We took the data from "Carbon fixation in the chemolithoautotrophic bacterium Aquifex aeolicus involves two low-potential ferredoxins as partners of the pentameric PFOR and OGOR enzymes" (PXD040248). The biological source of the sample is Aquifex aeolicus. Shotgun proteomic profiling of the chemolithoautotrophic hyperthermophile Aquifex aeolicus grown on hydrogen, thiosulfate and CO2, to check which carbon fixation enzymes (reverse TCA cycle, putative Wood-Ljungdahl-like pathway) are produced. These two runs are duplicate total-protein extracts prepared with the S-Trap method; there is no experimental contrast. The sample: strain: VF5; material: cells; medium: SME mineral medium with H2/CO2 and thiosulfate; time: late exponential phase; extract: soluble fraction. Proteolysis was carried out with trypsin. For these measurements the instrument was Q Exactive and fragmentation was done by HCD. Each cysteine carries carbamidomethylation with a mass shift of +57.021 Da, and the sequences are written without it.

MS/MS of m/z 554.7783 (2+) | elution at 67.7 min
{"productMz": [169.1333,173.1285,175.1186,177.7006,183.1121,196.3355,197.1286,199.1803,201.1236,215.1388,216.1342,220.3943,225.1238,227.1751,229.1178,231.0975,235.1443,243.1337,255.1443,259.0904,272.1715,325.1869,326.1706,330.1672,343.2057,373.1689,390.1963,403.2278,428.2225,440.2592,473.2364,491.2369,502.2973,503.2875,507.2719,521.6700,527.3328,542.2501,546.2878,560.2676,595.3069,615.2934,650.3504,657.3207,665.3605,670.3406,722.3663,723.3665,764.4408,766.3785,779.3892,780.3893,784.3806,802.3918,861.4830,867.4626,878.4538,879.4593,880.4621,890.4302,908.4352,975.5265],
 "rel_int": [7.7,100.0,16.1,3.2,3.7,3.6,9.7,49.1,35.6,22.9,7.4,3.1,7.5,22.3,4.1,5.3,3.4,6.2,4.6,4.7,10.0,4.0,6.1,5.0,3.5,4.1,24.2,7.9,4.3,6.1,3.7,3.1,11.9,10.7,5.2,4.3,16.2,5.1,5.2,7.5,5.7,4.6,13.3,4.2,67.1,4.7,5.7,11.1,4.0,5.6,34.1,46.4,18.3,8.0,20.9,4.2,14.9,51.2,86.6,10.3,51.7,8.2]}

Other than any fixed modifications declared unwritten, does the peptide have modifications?
No, none.

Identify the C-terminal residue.
K (lysine).

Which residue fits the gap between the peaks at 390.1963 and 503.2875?
The peaks are 113.0912 apart, matching leucine or isoleucine (L/I) with residue mass 113.0841.

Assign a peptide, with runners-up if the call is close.
TVEEFINEK, 99%

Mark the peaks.
a2 at 173.1285, b2-18 at 183.1121, b2 at 201.1236, b3 at 330.1672, y3-17 at 373.1689, y3 at 390.1963, y4 at 503.2875, y5 at 650.3504, y6 at 779.3892, y7-18 at 890.4302, y7 at 908.4352
Likely interfering peptide: EITESKNPVYVVER, 3+, precursor 554.96. Ions: y1 at 175.1186, b2 at 243.1337, y3 at 403.2278, y4 at 502.2973, y5 at 665.3605, b7 at 802.3918, y7 at 861.4830, y8 at 975.5265